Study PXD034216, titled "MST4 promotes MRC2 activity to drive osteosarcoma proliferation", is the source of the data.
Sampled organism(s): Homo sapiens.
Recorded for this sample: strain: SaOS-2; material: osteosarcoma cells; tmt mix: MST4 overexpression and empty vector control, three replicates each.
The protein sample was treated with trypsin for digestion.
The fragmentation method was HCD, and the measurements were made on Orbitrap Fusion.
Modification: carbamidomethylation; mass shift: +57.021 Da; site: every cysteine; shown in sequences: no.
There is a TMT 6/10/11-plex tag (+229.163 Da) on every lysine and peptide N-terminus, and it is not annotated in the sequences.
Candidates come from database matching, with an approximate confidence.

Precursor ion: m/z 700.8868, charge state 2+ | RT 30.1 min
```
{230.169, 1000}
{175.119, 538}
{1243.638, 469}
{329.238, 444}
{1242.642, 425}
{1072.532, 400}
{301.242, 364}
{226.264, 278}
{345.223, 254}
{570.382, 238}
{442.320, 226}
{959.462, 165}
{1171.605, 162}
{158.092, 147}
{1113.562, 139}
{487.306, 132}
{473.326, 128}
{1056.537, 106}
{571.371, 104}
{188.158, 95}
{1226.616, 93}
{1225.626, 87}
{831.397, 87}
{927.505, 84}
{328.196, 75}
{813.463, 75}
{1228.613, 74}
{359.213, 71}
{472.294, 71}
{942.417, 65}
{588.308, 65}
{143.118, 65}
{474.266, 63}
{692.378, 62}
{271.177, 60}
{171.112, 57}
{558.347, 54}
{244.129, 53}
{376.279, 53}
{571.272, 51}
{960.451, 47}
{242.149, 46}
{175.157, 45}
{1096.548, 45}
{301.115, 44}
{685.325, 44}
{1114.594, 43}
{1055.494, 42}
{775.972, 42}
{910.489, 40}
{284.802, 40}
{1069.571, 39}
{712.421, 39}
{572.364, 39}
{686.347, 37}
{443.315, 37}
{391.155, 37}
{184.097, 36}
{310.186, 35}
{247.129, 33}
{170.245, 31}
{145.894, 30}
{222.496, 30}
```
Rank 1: VLQENNEGLR, probability 99%
Molecular formula: C56[13C]4H102N17[15N]O20 | Calculated monoisotopic mass: 1399.7622 Da | Share of listed intensity explained: 62% | Bond coverage: 8 of 9 | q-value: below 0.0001 | Protein match: Kinesin-like protein KIF20B (KIF20B, Q96Q89) | Neutral mass: 1399.759 Da | Residues whose order the peaks leave open: E4-N5
Interpreted peaks:
143.118 int. GL-CO
158.092 y1-NH3
171.112 int. GL
175.119 y1
230.169 tag ion
242.149 int. LQ
271.177 y2-NH3
301.115 int. NEG
301.242 a1
328.196 y3-NH3
329.238 b1
345.223 y3
442.320 b2
474.266 y4
570.382 b3
588.308 y5
685.325 y6-NH3
692.378 p-NH3^2
813.463 b5
831.397 y7
910.489 b6-NH3
927.505 b6
942.417 y8-NH3
959.462 y8
1055.494 y9-NH3
1056.537 b7
1072.532 y9
1096.548 b8-NH3
1113.562 b8